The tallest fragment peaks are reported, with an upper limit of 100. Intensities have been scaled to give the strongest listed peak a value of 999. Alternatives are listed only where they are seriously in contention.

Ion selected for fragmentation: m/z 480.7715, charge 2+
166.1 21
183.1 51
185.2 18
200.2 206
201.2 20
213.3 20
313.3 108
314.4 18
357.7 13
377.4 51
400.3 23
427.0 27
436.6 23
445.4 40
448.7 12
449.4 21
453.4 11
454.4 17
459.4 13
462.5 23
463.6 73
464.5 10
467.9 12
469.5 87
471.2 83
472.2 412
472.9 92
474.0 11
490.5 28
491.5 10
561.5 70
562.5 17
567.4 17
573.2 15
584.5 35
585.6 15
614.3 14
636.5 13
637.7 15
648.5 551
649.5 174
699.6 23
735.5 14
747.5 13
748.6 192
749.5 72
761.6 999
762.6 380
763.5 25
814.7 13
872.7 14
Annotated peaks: y3 +TEK = 377.4, y4 +I = 490.5, y5 +A = 561.5, y6 +S = 648.5, y7 +I = 761.6, y8^2+ +Q = 445.4, b2 +AQ = 200.2, b3 +I = 313.3, b4 +S = 400.3, b6 +AI = 584.5, y8-H2O^2+ = 436.6, b2-NH3 = 183.1, precursor-H2O^2+ = 472.2, y4 isotope = 491.5, y5 isotope = 562.5, b6 isotope = 585.6, y6 isotope = 649.5, y7 isotope = 762.6
Assignment: AQISAITEK (99%)
Modified residues: none
Calculated mass: 959.5288 Da
Intensity explained: 75%
Bonds covered: 6 of 8
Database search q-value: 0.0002
Measured neutral mass: 959.528 Da

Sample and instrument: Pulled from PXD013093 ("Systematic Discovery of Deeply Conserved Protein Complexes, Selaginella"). Species: Selaginella moellendorffii. Sample conditions: run type: fraction series; material: green tissue; extract: native protein extract, size exclusion chromatography; fraction: SEC fraction 23. Proteins were digested with trypsin. The experiment used Orbitrap Fusion Lumos as its mass spectrometer. The fragment scans are low resolution (about ±0.5 m/z).